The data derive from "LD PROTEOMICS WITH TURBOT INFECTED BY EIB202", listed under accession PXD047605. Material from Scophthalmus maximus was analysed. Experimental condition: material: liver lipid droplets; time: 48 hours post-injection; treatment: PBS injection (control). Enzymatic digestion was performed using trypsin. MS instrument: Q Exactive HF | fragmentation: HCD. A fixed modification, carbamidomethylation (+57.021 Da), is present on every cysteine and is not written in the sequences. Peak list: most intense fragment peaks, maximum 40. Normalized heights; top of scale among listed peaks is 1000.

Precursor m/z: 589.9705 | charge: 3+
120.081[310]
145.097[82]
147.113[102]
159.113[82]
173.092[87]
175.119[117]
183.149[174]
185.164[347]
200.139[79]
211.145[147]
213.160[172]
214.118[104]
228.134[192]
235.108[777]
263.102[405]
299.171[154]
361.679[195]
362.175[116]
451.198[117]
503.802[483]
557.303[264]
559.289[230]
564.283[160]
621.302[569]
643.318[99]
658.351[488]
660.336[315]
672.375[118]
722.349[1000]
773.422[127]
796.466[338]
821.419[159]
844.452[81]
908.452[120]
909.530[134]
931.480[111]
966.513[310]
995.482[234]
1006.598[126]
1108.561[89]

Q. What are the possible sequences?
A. DFVNLALSSVTGLM(ox)ER
P(correct): 99%

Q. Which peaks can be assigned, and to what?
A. {"722.349": "y6", "235.108": "a2", "621.302": "y5", "658.351": "y6-CH4SO", "263.102": "b2", "660.336": "b6", "120.081": "immonium F", "557.303": "y5-CH4SO", "995.482": "y9", "361.679": "y6++", "228.134": "int NL", "564.283": "y4", "821.419": "y7", "299.171": "int NLA", "773.422": "b7", "908.452": "y8", "175.119": "y1", "451.198": "y3", "362.175": "b3", "931.480": "y9-CH4SO", "214.118": "int VN", "1108.561": "y10", "844.452": "y8-CH4SO", "200.139": "int NL-CO"}